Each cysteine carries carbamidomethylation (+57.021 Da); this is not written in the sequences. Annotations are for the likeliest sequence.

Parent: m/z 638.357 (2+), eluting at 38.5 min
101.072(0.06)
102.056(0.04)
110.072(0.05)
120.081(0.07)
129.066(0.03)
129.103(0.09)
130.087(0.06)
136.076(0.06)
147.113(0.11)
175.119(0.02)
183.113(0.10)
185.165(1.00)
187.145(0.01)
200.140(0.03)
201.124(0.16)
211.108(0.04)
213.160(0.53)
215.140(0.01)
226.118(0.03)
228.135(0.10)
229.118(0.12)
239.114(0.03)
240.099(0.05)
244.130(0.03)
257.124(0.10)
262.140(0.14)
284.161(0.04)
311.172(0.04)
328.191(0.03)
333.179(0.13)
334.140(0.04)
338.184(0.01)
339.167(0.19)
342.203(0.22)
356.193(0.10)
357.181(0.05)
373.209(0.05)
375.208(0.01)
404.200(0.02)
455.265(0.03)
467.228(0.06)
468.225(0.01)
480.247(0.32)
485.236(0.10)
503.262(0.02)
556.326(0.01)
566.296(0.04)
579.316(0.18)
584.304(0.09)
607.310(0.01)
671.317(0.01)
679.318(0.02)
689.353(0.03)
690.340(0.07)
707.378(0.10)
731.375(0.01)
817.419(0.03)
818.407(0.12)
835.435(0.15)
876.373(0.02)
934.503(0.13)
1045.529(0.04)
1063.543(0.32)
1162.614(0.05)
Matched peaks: y1 +K at 147.113; y2 +D at 262.140; y3 +A at 333.179; y4 +F at 480.247; y5 +V at 579.316; y6 +Q at 707.378; y7 +Q at 835.435; y8 +V at 934.503; y9 +E at 1063.543; y10 +V at 1162.614; b2 +IV at 213.160; b3 +E at 342.203; y1-H2O at 129.103; y1-NH3 at 130.087; y2-H2O at 244.130; y7-H2O at 817.419; y7-NH3 at 818.407; y9-H2O at 1045.529; a2 at 185.165; VQ-CO internal at 200.140; VE-CO internal at 201.124; VE-H2O internal at 211.108; VQ internal at 228.135; VE internal at 229.118; QQ internal at 257.124; FAD internal at 334.140; VQQ internal at 356.193; VQQV internal at 455.265; EVQQ internal at 485.236; QQVF internal at 503.262; immonium Q at 101.072; immonium E at 102.056; immonium F at 120.081
Possible sequences:
  IVEVQQVFADK	90%
Modifications: none | Explained intensity: 79% | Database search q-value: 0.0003 | Species: Sordaria macrospora | Neutral mass: 1274.699 Da | Order taken from the database: none

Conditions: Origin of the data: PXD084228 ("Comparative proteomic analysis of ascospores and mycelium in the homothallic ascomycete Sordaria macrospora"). The sample was prepared from Sordaria macrospora. Conditions of this sample: genotype: wild type; medium: SWG medium. The digest was prepared with trypsin. Instrument: Q Exactive HF (fragmentation by HCD).